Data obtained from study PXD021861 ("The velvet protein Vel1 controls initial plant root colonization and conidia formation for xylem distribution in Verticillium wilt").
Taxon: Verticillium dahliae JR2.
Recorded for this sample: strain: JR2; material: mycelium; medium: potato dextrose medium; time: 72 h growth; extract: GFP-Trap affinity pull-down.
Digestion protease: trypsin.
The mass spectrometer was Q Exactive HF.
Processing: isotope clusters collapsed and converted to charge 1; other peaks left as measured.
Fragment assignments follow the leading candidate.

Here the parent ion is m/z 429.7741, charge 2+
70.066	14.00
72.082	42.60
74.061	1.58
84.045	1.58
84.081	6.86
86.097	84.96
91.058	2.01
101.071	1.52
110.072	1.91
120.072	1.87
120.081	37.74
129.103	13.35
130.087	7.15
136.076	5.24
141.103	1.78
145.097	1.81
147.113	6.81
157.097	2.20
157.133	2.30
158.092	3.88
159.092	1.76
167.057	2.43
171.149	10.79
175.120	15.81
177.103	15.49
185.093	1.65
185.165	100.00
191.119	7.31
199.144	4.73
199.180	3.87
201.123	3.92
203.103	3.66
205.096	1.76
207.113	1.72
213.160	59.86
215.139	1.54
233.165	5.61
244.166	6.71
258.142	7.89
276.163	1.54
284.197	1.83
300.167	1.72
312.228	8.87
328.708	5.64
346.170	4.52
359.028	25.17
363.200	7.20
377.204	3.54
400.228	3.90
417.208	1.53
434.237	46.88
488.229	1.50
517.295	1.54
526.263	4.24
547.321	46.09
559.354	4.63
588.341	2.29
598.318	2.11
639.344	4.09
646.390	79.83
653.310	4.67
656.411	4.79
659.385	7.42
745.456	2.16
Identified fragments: {"a2": 185.17, "immonium L/I": 86.10, "y6": 646.39, "b2": 213.16, "y4": 434.24, "y5": 547.32, "immonium V": 72.08, "y1": 175.12, "internal VV-CO": 171.15, "b3": 312.23, "y3": 363.20, "internal VV": 199.14, "y3-NH3": 346.17, "y1-NH3": 158.09, "y7": 745.46, "internal VLA": 284.20, "immonium T": 74.06, "y2": 276.16, "y4-NH3": 417.21}
Sequences that fit:
1. LVVLASTR (prob. 0.99)
Calculated mass: 857.5335 Da; Intensity explained: 68%; Backbone bonds with an ion: 7 of 7; Source protein: Allantoinase (BJF96_g5799, A0A2J8C1N8); Position in protein: 12-19; Protein's organism: Verticillium dahliae; Neutral mass: 857.534 Da